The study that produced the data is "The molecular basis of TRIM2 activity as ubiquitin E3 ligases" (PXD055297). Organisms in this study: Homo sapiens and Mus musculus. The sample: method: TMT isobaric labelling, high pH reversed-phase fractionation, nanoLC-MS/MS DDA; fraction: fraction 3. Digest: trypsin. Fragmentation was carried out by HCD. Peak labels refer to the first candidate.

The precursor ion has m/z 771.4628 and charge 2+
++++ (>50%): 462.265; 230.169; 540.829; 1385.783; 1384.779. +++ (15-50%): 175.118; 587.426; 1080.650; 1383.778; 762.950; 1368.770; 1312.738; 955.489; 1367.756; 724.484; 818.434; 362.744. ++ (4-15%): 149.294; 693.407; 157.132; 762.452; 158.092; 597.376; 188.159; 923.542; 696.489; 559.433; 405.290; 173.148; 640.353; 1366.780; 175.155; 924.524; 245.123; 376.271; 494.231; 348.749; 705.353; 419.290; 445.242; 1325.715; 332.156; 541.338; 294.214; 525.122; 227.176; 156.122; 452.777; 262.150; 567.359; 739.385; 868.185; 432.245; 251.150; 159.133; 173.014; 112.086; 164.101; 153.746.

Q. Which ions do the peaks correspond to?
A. y1 +R at 175.118, y2 +S at 262.150, y4 +LS at 462.265, y6 +QD at 705.353, y7 +L at 818.434, y8 +H at 955.489, b1 +[+229.1629]-K[+229.1629] at 587.426, b2 +H at 724.484, b5 +LQD at 1080.650, b5^2 at 540.829, b6^2 +L at 597.376, y1-NH3 at 158.092, y2-NH3 at 245.123, y3-NH3 at 332.156, y4-NH3 at 445.242, a1 at 559.433, a2 at 696.489, precursor-H2O^2 at 762.452, precursor-NH3^2 at 762.950, internal HL at 251.150, internal HLQD at 494.231, immonium R-NH3 at 112.086, intact tag at 230.169

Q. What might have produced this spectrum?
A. [+229.1629]-K[+229.1629]HLQDLSSR
Confidence: 99%